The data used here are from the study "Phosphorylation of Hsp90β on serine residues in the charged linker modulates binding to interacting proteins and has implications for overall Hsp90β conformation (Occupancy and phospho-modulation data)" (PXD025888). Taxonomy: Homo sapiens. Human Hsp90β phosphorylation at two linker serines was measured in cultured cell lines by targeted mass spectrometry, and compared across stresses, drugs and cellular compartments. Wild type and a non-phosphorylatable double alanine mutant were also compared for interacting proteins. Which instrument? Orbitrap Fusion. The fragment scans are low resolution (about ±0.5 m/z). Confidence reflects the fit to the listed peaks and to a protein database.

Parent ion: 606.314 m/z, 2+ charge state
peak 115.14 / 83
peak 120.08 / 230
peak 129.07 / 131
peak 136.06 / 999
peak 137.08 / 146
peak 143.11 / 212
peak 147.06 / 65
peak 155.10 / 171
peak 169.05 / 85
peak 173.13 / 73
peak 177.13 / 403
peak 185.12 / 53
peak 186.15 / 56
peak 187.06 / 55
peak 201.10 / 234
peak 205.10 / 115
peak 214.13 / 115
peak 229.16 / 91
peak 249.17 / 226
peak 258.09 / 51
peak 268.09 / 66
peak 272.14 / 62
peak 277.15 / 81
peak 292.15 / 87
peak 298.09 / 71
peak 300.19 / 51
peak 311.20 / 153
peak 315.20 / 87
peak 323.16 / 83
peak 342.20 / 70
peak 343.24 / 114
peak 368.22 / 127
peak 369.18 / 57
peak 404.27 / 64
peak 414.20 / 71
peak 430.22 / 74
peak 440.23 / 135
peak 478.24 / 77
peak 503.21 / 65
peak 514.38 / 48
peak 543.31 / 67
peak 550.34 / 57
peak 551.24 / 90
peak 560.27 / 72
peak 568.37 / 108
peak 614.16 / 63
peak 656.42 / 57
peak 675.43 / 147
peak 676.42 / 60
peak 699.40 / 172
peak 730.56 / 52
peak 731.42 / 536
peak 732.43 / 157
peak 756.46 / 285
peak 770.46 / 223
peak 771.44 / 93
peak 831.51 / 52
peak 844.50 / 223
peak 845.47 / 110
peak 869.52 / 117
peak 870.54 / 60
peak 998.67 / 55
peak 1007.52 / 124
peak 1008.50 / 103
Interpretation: GFYIYQEGVK(+8) (0.99)
Modified residues: a heavy SILAC label on K10
Formula: C52[13C]6H82N10[15N]2O16
Theoretical neutral mass: 1210.6114 Da
Share of listed intensity explained: 45%
Cleavages seen: 7 of 9
Protein match: Trifunctional enzyme subunit alpha, mitochondrial (HADHA, P40939)
Position in protein: 635-644
Taxon: Homo sapiens
Stretches of unproven order: G1-F2, G8-V9
Fragment assignments:
120.08: imm. F
136.06: imm. Y
155.10: y1
177.13: a2
205.10: b2
311.20: y3
368.22: b3
440.23: y4
550.34: y5-H2O
551.24: y5-NH3
568.37: y5
731.42: y6
732.43: y6 isotope
844.50: y7
845.47: y7 isotope
1007.52: y8